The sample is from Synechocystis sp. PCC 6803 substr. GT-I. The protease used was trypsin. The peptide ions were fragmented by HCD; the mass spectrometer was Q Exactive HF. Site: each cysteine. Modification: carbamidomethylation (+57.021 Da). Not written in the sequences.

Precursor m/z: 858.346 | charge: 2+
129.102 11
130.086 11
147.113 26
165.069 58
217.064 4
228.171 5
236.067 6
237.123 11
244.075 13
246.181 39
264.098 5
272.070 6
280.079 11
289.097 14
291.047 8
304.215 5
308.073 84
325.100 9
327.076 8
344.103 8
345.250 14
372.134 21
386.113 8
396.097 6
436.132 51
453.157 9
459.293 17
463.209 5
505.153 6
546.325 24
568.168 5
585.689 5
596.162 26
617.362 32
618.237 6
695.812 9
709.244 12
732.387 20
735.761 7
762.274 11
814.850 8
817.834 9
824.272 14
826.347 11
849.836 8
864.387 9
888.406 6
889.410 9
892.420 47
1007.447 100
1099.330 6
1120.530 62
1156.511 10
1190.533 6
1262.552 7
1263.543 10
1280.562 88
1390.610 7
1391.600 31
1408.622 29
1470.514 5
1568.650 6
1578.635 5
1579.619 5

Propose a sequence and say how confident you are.
M(ox)CQCLDCDASNVVK
Confidence: 99%

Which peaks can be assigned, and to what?
y1 at 147.11; y2 at 246.18; y3 at 345.25; y4 at 459.29; y5 at 546.33; y6 at 617.36; y7 at 732.39; y8 at 892.42; y9 at 1007.45; y10 at 1120.53; y11 at 1280.56; y12 at 1408.62; y13 at 1568.65; b2 at 308.07; b3 at 436.13; b4 at 596.16; b5 at 709.24; b6 at 824.27; b8 at 1099.33; b12 at 1470.51; y1-H2O at 129.10; y1-NH3 at 130.09; y2-H2O at 228.17; y11-H2O at 1262.55; y11-NH3 at 1263.54; y12-H2O at 1390.61; y12-NH3 at 1391.60; y12-H2O++ at 695.81; b2-CH4SO at 244.08; b3-CH4SO at 372.13; a2 at 280.08; a4 at 568.17; p-CH4SO++ at 826.35; p-NH3++ at 849.84; internal-CQ at 289.10

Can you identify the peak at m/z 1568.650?
m/z 1568.650 is y13: the last 13 residues (CQCLDCDASNVVK), charge 1+.

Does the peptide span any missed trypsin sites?
It has none.

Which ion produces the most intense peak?
The peak at m/z 1007.447 is y9: the last 9 residues (DCDASNVVK), charge 1+.